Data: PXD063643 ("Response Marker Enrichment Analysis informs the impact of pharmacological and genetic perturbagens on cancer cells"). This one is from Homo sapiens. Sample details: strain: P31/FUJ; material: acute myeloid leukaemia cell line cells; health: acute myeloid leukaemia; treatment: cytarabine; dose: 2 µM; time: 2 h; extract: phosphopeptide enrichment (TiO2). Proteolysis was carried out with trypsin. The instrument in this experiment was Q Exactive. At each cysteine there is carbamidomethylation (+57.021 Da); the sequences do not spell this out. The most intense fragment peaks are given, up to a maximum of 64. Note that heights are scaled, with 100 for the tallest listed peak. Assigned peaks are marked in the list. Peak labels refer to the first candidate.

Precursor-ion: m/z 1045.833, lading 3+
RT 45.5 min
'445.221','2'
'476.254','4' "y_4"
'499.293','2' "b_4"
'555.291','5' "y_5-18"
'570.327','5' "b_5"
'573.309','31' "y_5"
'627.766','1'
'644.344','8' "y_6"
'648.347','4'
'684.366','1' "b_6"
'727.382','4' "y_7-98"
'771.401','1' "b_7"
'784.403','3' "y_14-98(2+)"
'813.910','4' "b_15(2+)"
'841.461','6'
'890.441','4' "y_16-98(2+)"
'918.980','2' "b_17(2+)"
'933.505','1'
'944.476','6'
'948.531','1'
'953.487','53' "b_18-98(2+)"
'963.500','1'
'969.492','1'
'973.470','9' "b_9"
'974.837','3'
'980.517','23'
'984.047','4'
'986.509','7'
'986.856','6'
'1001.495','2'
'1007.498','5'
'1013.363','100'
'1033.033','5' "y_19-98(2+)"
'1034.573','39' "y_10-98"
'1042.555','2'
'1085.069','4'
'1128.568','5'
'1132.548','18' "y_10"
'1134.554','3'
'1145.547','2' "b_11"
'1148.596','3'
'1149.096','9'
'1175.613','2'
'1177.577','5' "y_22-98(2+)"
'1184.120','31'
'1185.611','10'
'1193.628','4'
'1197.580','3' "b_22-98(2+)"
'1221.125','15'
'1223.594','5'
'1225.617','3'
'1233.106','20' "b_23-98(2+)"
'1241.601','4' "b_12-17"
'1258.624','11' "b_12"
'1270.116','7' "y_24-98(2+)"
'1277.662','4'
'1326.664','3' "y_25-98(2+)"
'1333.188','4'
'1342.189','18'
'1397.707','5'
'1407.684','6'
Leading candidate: KQELANSSDATLPDRPLS(ph)PPLT(ph)APPTMK - almost certain, 99%
Backbone bonds with an ion: 13 of 27
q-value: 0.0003
Taxon: Homo sapiens
Neutral mass: 3134.477 Da
Residues the ladder does not order: K1-L4, S8-D9, A10-T11, P13-R15, P16-L17, P19-T22, P25-K28